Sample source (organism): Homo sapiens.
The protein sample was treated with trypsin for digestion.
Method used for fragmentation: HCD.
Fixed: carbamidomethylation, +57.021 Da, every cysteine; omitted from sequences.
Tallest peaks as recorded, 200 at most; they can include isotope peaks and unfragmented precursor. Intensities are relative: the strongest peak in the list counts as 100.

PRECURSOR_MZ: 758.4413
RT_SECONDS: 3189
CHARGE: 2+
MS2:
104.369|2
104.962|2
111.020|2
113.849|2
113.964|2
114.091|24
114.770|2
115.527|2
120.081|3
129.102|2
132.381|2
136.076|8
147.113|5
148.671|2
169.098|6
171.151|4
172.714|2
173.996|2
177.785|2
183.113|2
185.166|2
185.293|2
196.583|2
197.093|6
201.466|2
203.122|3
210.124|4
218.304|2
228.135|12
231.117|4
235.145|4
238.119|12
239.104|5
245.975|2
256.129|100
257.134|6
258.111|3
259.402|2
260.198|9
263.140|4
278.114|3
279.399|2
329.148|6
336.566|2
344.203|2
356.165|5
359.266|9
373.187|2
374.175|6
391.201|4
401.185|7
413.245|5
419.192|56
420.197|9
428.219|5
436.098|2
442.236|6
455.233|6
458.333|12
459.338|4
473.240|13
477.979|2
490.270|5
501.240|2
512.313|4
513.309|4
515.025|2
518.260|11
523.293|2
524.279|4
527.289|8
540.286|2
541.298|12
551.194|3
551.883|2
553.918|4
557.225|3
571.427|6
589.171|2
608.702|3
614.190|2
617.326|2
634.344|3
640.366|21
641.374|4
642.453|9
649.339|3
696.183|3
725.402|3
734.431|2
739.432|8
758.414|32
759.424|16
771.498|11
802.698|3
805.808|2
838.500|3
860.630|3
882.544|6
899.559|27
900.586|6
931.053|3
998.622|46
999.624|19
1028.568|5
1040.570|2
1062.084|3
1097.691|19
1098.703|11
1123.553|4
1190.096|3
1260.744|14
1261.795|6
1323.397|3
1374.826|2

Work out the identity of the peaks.
114.091 a1, 129.102 y1-H2O, 136.076 immonium Y, 147.113 y1, 228.135 a2, 235.145 int. YV-CO, 238.119 b2-H2O, 239.104 b2-NH3, 256.129 b2, 257.134 b2 isotope, 260.198 y2, 263.140 int. YV, 278.114 int. NY, 329.148 int. QEA, 359.266 y3, 391.201 a3, 401.185 b3-H2O, 419.192 b3, 420.197 b3 isotope, 458.333 y4, 459.338 y4 isotope, 501.240 b4-NH3, 518.260 b4, 571.427 y5, 617.326 b5, 642.453 y6, 771.498 y7, 882.544 y8-NH3, 899.559 y8, 998.622 y9, 999.624 y9 isotope, 1097.691 y10, 1098.703 y10 isotope, 1260.744 y11

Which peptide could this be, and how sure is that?
* (ac)-VNYVVQEAIVVIK: very strong

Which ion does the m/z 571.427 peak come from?
m/z: 571.427 | Ion: y5 | Description: the last 5 residues (IVVIK), charge 1+

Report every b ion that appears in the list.
b2, b3, b4 and b5.

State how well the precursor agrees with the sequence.
Error in ppm: -1.8 (calculated m/z 758.4427).